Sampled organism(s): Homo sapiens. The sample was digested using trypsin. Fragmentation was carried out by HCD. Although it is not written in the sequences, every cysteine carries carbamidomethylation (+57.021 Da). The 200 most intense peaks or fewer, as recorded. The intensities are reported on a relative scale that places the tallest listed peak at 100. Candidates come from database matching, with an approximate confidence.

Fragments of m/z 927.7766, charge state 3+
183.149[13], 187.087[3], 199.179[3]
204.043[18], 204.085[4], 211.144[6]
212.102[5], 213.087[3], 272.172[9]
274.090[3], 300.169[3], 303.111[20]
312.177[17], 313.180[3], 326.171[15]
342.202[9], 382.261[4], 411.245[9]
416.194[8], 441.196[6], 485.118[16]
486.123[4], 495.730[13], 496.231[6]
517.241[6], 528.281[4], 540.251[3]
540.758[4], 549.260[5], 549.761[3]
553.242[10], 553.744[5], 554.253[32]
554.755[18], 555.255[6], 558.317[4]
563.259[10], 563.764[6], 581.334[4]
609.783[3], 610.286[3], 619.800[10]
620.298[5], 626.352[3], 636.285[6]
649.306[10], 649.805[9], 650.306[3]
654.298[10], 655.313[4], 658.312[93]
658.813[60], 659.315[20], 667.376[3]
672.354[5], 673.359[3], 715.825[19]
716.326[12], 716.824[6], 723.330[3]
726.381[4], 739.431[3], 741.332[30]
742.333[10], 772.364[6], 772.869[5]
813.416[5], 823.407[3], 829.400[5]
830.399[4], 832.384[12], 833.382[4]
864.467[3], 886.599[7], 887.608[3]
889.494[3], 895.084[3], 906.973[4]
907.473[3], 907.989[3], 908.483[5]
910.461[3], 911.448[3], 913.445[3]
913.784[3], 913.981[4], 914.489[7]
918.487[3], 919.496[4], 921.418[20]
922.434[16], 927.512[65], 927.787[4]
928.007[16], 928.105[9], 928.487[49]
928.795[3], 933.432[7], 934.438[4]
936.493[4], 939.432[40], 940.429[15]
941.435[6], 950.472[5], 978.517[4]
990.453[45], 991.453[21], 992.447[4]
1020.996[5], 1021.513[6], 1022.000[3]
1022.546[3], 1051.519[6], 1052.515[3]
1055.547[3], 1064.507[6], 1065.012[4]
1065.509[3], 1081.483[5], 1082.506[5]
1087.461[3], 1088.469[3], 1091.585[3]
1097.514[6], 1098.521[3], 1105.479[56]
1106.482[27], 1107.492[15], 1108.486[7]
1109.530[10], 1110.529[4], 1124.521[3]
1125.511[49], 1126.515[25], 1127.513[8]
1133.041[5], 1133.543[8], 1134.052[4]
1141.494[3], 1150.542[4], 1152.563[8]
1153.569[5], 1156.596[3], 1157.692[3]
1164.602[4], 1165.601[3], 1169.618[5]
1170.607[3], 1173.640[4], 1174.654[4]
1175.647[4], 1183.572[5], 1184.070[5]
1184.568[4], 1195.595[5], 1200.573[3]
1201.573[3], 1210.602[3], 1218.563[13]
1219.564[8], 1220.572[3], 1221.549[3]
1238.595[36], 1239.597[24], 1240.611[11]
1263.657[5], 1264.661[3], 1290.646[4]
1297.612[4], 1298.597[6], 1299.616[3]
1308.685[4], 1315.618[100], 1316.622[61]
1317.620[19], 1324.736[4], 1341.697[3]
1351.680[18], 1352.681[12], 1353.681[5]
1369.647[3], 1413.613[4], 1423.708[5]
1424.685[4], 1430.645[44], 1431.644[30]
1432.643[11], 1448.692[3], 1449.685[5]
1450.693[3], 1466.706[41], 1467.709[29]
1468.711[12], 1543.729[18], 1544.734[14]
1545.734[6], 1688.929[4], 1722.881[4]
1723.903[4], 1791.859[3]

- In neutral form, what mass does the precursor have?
  Multiplying (m/z − 1.00728) by 3 gives a neutral mass of 2780.308 Da.

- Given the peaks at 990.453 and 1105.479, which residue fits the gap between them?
  Taking the difference yields 115.026, in agreement with aspartate (D), residue mass 115.027.

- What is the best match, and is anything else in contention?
  [Carbamyl]-CVLTHSPTWIIDPIDGTCNFVHR
Certainty: 0.99

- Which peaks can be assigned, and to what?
  y11 = 1315.618; y11 2+ = 658.312; y11 isotope = 1316.622; y11 2+ isotope = 658.813; y9 = 1105.479; b9 = 1125.511; y8 = 990.453; y12 = 1430.645; b12 = 1466.706; b8 = 939.432; b10 = 1238.595; b9-H2O 2+ = 554.253; y12 isotope = 1431.644; b6 = 741.332; b12 isotope = 1467.709; y9 isotope = 1106.482; b9 isotope = 1126.515; b10 isotope = 1239.597; y8 isotope = 991.453; y11 2+ 2nd isotope = 659.315; b2 = 303.111; b8-H2O = 921.418; y12 2+ = 715.825; y11 2nd isotope = 1317.620; b11 = 1351.680; b9-H2O 2+ isotope = 554.755; b1 = 204.043; y13 = 1543.729; y2 = 312.177; int(IDP) = 326.171; b8 isotope = 940.429; y9 2nd isotope = 1107.492; y13 isotope = 1544.734; int(PI-CO) = 183.149; y8 2+ = 495.730; y10 = 1218.563; b11 isotope = 1352.681; y12 2+ isotope = 716.326; b12 2nd isotope = 1468.711; y6 = 832.384; b10 2nd isotope = 1240.611; y12 2nd isotope = 1432.643; b9 2+ = 563.259; y11-H2O 2+ = 649.306; b6 isotope = 742.333; b5 = 654.298; b10 2+ = 619.800; y9 2+ = 553.242; y3 = 411.245; int(IID) = 342.202; y11-H2O 2+ isotope = 649.805; b3 = 416.194; b9 2nd isotope = 1127.513; y19 2+ isotope = 1133.543; y10 isotope = 1219.564; y7 = 933.432; y9 3rd isotope = 1108.486; b4 = 517.241; b9-H2O 2+ 2nd isotope = 555.255; y13 2nd isotope = 1545.734; y18 2+ = 1064.507; b9 2+ isotope = 563.764; a9 = 1097.514; y8 2+ isotope = 496.231; y13 2+ = 772.364; b5-H2O = 636.285; int(DPID) = 441.196; y11-NH3 = 1298.597; y12 2+ 2nd isotope = 716.824; int(PI) = 211.144; b8 2nd isotope = 941.435; b10 2+ isotope = 620.298; y20 2+ = 1183.572; y9 2+ isotope = 553.744; y5 = 672.354; b12-H2O isotope = 1449.685; y17 2+ = 1020.996; y20 2+ isotope = 1184.070; y13 2+ isotope = 772.869; y19 2+ = 1133.041; b11 2nd isotope = 1353.681; y18 2+ isotope = 1065.012; y19 2+ 2nd isotope = 1134.052; int(PTWIID) = 726.381; y20 2+ 2nd isotope = 1184.568; int(WIID) = 528.281; y6 isotope = 833.382; y12-NH3 = 1413.613; y4 = 558.317; y7 isotope = 934.438; y11-H2O = 1297.612; y10 2+ = 609.783; y9-H2O = 1087.461; int(DP) = 213.087; a9 isotope = 1098.521; b12-H2O = 1448.692; y5 isotope = 673.359; y19-NH3 2+ = 1124.521; y18 2+ 2nd isotope = 1065.509; y9-H2O isotope = 1088.469; y11-H2O 2+ 2nd isotope = 650.306; y10 2+ isotope = 610.286; y10 2nd isotope = 1220.572; y2 isotope = 313.180; a10 = 1210.602; b12-H2O 2nd isotope = 1450.693; int(WI) = 300.169; b15 = 1791.859

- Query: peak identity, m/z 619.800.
  m/z 619.800 represents b10 2+, namely the first 10 residues (CVLTHSPTWI), charge 2+.

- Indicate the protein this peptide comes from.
  Inositol monophosphatase 2 (IMPA2, O14732), residues 90 to 112.

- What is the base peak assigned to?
  mz=1315.618; ion=y11; description=the last 11 residues (PIDGTCNFVHR), charge 1+

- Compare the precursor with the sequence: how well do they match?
  We calculate m/z 927.7794, so the error is -3.0 ppm.